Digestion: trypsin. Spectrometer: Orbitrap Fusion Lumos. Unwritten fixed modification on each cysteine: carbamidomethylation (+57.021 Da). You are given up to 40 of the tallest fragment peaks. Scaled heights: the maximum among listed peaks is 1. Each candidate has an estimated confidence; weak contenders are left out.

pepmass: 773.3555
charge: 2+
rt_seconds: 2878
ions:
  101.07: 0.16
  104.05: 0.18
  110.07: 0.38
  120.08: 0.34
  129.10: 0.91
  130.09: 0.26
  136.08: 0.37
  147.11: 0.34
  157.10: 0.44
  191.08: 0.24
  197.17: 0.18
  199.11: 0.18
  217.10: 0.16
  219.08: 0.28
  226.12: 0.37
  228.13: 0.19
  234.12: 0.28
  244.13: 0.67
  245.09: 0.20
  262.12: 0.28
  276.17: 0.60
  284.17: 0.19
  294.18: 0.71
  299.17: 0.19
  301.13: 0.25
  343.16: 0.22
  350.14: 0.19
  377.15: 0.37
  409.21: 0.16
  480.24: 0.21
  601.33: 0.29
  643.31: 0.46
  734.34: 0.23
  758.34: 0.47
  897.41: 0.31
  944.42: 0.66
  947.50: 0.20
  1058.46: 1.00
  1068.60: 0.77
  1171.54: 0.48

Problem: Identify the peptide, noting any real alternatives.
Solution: GVSMLNWDYADFK
Probability correct: 99%

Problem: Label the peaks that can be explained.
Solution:
| m/z | ion |
|---|---|
| 104.05 | imm M |
| 120.08 | imm F |
| 129.10 | a2 |
| 130.09 | y1-NH3 |
| 136.08 | imm Y |
| 147.11 | y1 |
| 157.10 | b2 |
| 191.08 | int SM-CO |
| 219.08 | int SM |
| 226.12 | b3-H2O |
| 228.13 | int LN |
| 244.13 | b3 |
| 294.18 | y2 |
| 301.13 | int NW |
| 350.14 | int DYA |
| 409.21 | y3 |
| 480.24 | y4 |
| 643.31 | y5 |
| 758.34 | y6 |
| 944.42 | y7 |
| 1058.46 | y8 |
| 1171.54 | y9 |

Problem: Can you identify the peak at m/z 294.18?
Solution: The ion y2 accounts for m/z 294.18: the last 2 residues (FK), charge 1+.

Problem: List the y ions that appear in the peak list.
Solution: y1, y2, y3, y4, y5, y6, y7, y8 and y9.

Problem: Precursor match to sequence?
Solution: With a calculated m/z of 773.3558, the error comes to -0.3 ppm.

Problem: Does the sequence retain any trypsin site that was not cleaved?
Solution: No site was missed.